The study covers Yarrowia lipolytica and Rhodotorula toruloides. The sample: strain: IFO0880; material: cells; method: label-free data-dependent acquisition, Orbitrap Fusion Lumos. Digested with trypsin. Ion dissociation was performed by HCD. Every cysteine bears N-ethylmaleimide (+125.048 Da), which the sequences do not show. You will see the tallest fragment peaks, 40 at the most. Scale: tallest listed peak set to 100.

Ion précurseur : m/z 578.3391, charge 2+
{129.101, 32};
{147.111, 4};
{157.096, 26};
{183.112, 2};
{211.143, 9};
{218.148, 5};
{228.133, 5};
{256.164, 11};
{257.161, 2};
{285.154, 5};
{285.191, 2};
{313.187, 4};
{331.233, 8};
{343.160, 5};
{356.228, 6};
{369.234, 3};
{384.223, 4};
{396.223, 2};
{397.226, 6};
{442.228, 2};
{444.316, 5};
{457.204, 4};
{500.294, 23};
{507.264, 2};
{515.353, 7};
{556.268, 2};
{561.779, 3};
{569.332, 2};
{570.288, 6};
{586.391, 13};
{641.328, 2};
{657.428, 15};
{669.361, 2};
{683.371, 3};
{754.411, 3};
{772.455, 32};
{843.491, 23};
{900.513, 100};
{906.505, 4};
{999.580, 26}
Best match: GVVGADAAAILAK
Posterior probability: 0.99
Chemical formula: C51H90N14O16
Calculated mass: 1154.6659 Da
Explained intensity: 87%
Cleavages seen: 11 of 12
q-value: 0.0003
Neutral mass: 1154.664 Da
Order not shown by the fragments: G1-V2
Explained peaks:
- a2, 129.101
- y1, 147.111
- b2, 157.096
- y2, 218.148
- internal VGA, 228.133
- b3, 256.164
- a4, 285.191
- b4, 313.187
- y3, 331.233
- internal VGAD, 343.160
- a5, 356.228
- b5, 384.223
- y4, 444.316
- y11++, 500.294
- y5, 515.353
- prec-H2O++, 569.332
- b7, 570.288
- y6, 586.391
- b8, 641.328
- y7, 657.428
- y8, 772.455
- y9, 843.491
- y10, 900.513
- y11, 999.580